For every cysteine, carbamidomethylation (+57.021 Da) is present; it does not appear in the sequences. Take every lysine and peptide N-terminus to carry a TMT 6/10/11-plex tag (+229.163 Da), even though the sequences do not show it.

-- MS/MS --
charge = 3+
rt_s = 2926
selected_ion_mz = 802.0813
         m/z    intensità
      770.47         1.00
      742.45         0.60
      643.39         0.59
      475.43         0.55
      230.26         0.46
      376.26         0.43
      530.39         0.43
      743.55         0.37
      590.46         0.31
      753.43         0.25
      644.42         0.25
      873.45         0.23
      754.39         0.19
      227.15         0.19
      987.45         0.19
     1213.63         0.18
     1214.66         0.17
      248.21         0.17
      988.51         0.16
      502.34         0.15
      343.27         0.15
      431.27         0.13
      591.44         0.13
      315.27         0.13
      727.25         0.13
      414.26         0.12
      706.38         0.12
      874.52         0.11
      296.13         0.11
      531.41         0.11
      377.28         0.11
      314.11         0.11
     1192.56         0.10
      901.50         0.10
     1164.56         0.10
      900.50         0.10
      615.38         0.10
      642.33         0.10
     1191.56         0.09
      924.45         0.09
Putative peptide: SNVIVMCGTPESFYDVK (prob. 0.99)
Modified residues: only the fixed ones; Precursor mass error: +0.0 ppm; Intensity explained: 61%; Cleavages seen: 11 of 16; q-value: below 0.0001; Taxon: Mus musculus; Residues whose order the peaks leave open: S1-N2, C7-T9, P10-S12
Ion assignments:
  376.26 y1
  377.28 y1 iso1
  414.26 b2-NH3
  431.27 b2
  475.43 y2
  502.34 a3
  530.39 b3
  531.41 b3 iso1
  590.46 y3
  591.44 y3 iso1
  615.38 a4
  643.39 b4
  644.42 b4 iso1
  742.45 b5
  743.55 b5 iso1
  753.43 y4
  873.45 b6
  874.52 b6 iso1
  900.50 y5
  987.45 y6 or y15^2+
  1191.56 b9
  1213.63 y8

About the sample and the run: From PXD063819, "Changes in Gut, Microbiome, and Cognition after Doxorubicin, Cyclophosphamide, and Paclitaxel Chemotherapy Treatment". The specimen is from Mus musculus. Mice were treated with chemotherapy (doxorubicin, cyclophosphamide and paclitaxel) to relate intestinal inflammation, gut microbiome changes and cognitive changes. Proteins were quantified in one TMT multiplex combining treated and control samples, split into basic-pH super-fractions. Enzyme: trypsin. The instrument in this experiment was Orbitrap Eclipse. Fragment masses are of low resolution, good to about 0.5 m/z.